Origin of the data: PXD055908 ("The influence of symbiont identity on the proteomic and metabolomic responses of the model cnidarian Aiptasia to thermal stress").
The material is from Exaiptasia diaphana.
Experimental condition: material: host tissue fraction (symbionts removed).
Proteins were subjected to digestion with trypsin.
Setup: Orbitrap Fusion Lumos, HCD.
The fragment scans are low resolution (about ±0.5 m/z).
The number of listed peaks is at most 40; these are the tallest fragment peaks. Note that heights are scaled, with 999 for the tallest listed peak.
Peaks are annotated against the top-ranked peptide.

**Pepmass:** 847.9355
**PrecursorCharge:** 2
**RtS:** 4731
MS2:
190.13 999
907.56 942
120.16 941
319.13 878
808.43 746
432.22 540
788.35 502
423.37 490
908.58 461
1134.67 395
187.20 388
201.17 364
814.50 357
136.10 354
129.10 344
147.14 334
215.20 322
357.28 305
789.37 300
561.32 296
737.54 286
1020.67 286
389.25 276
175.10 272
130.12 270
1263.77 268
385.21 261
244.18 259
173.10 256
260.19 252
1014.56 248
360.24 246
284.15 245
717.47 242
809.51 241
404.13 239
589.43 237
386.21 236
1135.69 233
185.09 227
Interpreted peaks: {"y1 +K": 147.14, "y2 +I": 260.19, "y3 +Y": 423.37, "y6 +NTV": 737.54, "y7 +A": 808.43, "y8 +V": 907.56, "y9 +I": 1020.67, "y10 +N": 1134.67, "y11 +E": 1263.77, "b1 +[Acetyl]-M[Oxidation]": 190.13, "b2 +E": 319.13, "b3 +L": 432.22, "b4 +E": 561.32, "b6 +NI": 788.35, "y1-H2O": 129.10, "a3": 404.13, "imm Y": 136.10, "b6 13C": 789.37, "y7 13C": 809.51, "y8 13C": 908.58, "y10 13C": 1135.69}
Call: [Acetyl]-M[Oxidation]ELENIVANTVYIK, probability 0.99
Modifications: acetylation on the N-terminus and oxidation on M1; Formula: C75H123N17O25S; Theoretical neutral mass: 1693.8597 Da; Error: -1.9 ppm; Bonds covered: 11 of 13; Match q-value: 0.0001; Measured neutral mass: 1693.856 Da; Stretches of unproven order: N9-V11